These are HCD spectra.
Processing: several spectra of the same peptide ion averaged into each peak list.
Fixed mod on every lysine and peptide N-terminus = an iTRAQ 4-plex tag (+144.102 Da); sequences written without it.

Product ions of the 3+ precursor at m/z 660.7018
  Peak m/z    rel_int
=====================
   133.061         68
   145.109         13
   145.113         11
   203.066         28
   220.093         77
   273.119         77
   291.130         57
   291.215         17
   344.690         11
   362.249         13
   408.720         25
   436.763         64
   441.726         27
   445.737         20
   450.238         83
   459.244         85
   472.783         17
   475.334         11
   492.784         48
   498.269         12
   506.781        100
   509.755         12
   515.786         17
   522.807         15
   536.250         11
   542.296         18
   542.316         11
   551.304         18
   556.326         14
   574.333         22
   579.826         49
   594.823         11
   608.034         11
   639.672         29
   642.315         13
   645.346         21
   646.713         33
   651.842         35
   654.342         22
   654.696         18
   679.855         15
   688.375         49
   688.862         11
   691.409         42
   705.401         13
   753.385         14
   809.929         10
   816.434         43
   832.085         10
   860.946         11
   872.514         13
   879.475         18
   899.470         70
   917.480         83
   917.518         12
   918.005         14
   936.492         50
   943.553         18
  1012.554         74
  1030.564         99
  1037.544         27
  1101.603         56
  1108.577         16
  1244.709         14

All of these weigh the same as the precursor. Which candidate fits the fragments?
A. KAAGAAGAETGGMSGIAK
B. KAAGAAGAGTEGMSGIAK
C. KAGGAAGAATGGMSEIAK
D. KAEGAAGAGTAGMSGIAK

KAGGAAGAATGGMSEIAK, candidate C.

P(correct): 99%
Fragment assignments: 291.215 -> y1 | 362.249 -> y2 | 475.334 -> y3 | 691.409 -> y5 | 879.475 -> y7 | 936.492 -> y8 | 1037.544 -> y9 | 1108.577 -> y10 | 654.342 -> y13^2 | 872.514 -> b8 | 436.763 -> b8^2 | 943.553 -> b9 | 522.807 -> b10^2 | 579.826 -> b12^2 | 645.346 -> b13^2 | 688.862 -> b14^2 | 753.385 -> b15^2 | 809.929 -> b16^2 | 542.316 -> b11-H2O^2 | 679.855 -> b14-H2O^2 | 654.696 -> prec-H2O^3 | 145.109 -> tag ion